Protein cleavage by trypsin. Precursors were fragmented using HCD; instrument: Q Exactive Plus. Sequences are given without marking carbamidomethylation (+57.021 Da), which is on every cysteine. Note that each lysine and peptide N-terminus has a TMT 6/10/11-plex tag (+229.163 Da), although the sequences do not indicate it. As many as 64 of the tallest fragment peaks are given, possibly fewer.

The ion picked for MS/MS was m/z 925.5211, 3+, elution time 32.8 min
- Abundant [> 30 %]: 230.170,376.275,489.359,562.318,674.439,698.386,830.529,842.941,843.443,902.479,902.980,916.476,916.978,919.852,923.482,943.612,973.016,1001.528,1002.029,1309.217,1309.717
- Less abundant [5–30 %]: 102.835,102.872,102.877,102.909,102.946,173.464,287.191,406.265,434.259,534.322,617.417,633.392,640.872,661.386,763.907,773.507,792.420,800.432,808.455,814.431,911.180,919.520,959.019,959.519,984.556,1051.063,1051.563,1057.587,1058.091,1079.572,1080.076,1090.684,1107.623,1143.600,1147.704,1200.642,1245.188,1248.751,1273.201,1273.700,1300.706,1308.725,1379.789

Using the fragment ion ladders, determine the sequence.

Given a precursor m/z of 925.5211 and a charge of 3+, the neutral mass equals 2773.541 Da.

y ladder, starting at 19.018 for water plus a proton, read from the C-terminus:
y1 376.275: +357.257 = K(+229.16)
y2 489.359: +113.084 = L/I
y3 617.417: +128.058 = Q
y4 674.439: +57.022 = G
y5 773.507: +99.068 = V
y6 830.529: +57.022 = G
y7 943.612: +113.083 = L/I
y8 1090.684: +147.072 = F
y9 1147.704: +57.020 = G
y10 1248.751: +101.047 = T
y11 1379.789: +131.038 = M
From the final y ion to the whole peptide (MH+): 1394.76 = a gap of unknown composition

Start at 1.007 (a proton) and follow the b series from the N-terminus:
b1 287.191: +286.184 = G with the terminal +229.16
b2 434.259: +147.068 = F
b3 562.318: +128.059 = Q
b4 661.386: +99.068 = V
b5 808.455: +147.069 = F
b6 923.482: +115.027 = D

Given the precursor mass, the b ion at 923.482 and the y ion at 1379.789 break bonds that are 472.29 apart: a gap, perhaps D + K(+229.16)

Combined: GFQVFD[472.29]MTGFLGVGQLK. These steps give only the mass of each gap. L = Leu or Ile.

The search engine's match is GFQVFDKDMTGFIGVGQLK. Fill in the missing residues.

K[+229.1629]D weighs 472.285, for the gap of 472.29.
Its calculated mass is 2773.545 Da, and the precursor gives 2773.541.

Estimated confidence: 99%
Marked peaks:
- b8²⁺, 698.39
- y6, 830.53
- intact tag, 230.17
- y4, 674.44
- b12²⁺ M+1, 916.98
- b6, 923.48
- b12²⁺, 916.48
- y1, 376.28
- b14²⁺ M+1, 1002.03
- precursor-NH3³⁺, 919.85
- b11²⁺ M+1, 843.44
- b13²⁺, 973.02
- y2, 489.36
- b14²⁺, 1001.53
- b3, 562.32
- b11²⁺, 842.94
- y7, 943.61
- b15²⁺ M+1, 1051.56
- b4, 661.39
- b10²⁺, 814.43
- b9²⁺, 763.91
- b2, 434.26
- y9, 1147.70
- b15²⁺, 1051.06
- y5, 773.51
- y15²⁺ M+1, 1058.09
- y11, 1379.79
- b16²⁺ M+1, 1080.08
- b17²⁺, 1143.60
- y3, 617.42
- b1, 287.19
- y15²⁺, 1057.59
- precursor-H2O³⁺, 919.52
- b5, 808.46
- y10, 1248.75
- a4, 633.39
- a2, 406.27
- b7²⁺, 640.87
- b16²⁺, 1079.57
- y8, 1090.68
- a3, 534.32